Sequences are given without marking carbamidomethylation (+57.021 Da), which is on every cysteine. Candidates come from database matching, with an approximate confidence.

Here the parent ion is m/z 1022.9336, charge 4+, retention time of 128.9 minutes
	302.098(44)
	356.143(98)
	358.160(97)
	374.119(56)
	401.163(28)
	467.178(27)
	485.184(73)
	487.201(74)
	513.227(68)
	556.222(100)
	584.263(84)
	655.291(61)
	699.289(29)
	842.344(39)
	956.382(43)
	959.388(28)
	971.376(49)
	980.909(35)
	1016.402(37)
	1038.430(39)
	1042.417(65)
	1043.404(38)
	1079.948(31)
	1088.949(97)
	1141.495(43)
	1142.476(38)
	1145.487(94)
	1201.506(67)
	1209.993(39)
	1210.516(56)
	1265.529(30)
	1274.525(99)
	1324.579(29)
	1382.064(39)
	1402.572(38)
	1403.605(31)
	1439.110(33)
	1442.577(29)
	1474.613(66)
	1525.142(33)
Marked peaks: {"internal PEEEA": 556.222, "y11+": 1274.525, "internal EEP": 356.143, "y19++": 1088.949, "b3+": 358.160, "y20++": 1145.487, "b5+": 584.263, "b4+": 487.201, "internal EEPE": 485.184, "y4+": 513.227, "y32+++": 1201.506, "y26++": 1474.613, "b9+": 1042.417, "internal PEEEAV": 655.291, "internal DEE": 374.119, "b8+": 971.376, "internal ADD": 302.098, "b10+": 1141.495, "y18++": 1038.430, "b7+": 842.344, "y12+": 1402.572, "y9+": 1016.402, "y17++": 980.909, "y25++": 1439.110, "y19-H2O++": 1079.948, "y22-H2O++": 1265.529, "y6+": 699.289, "b13+": 1442.577, "internal VADD": 401.163}
Candidate peptides:
1. IDEEPEEEAVADDVEEITDADDEKKEESTEDAHDEL [secure, 99%]
Mods: none | Chemical formula: C166H254N40O80 | Precursor mass error: +0.4 ppm | Share of listed intensity explained: 81% | Cleavages seen: 18 of 35 | Protein's organism: Mytilus edulis

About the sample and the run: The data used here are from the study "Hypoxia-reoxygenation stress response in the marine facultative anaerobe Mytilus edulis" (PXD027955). Taxonomy: Mytilus edulis. The sample: material: digestive gland mitochondria; extract: phosphoprotein enrichment; treatment: hypoxia-reoxygenation (10 min anoxia, 15 min reoxygenation). For digestion, trypsin was used. Note that the instrument was Q Exactive.